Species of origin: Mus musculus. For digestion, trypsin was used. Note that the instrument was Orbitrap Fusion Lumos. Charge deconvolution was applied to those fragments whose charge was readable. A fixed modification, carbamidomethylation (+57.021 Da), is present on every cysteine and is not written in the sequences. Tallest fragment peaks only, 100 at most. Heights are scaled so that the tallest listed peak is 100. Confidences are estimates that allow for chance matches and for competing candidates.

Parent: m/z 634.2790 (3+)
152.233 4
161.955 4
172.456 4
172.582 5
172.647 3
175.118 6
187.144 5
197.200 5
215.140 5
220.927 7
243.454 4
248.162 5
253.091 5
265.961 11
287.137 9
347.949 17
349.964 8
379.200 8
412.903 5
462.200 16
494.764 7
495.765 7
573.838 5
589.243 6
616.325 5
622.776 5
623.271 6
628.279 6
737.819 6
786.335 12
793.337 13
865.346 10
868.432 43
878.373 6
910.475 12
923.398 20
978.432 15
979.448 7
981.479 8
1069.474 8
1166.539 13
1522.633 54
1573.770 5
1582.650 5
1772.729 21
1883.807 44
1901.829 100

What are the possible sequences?
KGDQCEFLHEYDMTK
Match confidence: firm

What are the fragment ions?
248.162  y2
379.200  y3
786.335  y6
923.398  y7
462.200  y7++
1772.729  y14
589.243  b5
865.346  b7
978.432  b8
622.776  b10++
1522.633  b12
1166.539  y9-NH3
1582.650  y12-H2O
628.279  precursor-H2O+++

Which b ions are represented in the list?
b5, b7, b8, b10 and b12.

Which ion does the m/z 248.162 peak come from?
m/z 248.162 is due to y2, that is, the last 2 residues (TK), charge 1+.

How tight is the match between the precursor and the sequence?
With a calculated m/z of 634.2783, the error comes to +1.1 ppm.